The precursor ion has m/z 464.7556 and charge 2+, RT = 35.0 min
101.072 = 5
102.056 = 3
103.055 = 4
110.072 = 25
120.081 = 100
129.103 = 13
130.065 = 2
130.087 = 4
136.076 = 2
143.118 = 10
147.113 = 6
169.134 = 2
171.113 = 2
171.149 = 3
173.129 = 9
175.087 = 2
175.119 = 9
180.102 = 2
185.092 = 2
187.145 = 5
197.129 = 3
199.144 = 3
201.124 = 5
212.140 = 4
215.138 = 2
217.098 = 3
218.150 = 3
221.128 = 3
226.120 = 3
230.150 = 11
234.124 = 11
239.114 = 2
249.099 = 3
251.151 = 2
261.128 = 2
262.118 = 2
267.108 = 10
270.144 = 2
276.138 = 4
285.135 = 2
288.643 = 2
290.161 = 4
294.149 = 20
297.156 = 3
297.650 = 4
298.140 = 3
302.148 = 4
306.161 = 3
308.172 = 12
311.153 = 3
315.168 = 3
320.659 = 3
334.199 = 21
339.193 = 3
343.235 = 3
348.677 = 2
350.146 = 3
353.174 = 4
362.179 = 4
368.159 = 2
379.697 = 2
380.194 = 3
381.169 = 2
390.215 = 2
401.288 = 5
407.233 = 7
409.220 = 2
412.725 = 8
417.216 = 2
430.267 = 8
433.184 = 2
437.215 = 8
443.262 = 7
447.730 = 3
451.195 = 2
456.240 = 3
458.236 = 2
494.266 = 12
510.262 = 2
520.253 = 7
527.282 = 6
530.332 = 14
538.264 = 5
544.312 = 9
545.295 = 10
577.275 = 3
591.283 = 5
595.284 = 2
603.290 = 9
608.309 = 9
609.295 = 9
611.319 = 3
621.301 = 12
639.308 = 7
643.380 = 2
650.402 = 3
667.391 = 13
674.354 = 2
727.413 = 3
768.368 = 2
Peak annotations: 175.12 -> y1 +R, 401.29 -> y3 +IL, 530.33 -> y4 +E, 667.39 -> y5 +H, 334.20 -> y5²⁺, 262.12 -> b2 +NF, 381.17 -> b3-H2O, 234.12 -> a2, 456.24 -> parent-NH3²⁺, 380.19 -> HEI internal, 102.06 -> immonium E, 110.07 -> immonium H, 120.08 -> immonium F
Matches:
- NFHEILR [0.80]
Observed mass: 927.497 Da

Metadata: The proteins underwent trypsin digestion. Note that the data were acquired on Q Exactive with HCD fragmentation.